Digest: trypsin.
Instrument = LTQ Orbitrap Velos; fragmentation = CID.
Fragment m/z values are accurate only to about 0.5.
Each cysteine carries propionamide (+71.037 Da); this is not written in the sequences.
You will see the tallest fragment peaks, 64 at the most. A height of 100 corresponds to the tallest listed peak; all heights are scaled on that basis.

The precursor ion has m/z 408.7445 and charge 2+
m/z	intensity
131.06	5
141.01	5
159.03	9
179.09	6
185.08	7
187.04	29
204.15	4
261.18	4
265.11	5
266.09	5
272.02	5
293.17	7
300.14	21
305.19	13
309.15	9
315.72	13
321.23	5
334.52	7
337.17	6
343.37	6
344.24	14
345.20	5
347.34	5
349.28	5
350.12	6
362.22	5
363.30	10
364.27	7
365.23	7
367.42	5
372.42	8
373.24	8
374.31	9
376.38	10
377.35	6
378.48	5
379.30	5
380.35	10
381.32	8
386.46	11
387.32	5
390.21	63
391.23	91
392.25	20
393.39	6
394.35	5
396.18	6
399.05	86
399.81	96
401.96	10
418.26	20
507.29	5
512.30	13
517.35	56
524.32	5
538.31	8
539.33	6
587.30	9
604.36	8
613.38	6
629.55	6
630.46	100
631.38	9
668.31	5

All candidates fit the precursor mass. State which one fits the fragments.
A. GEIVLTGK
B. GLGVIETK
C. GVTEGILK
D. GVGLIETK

A
b and y ions matched to peaks: 12 for A, 2 for B, 3 for C and 2 for D.

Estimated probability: 99%
Peak annotations: 159.03 = a2; 187.04 = b2; 204.15 = y2; 300.14 = b3; 305.19 = y3; 315.72 = y6(2+); 380.35 = y7(2+); 399.81 = prec-18(2+); 418.26 = y4; 512.30 = b5; 517.35 = y5; 630.46 = y6; 631.38 = y6 isotope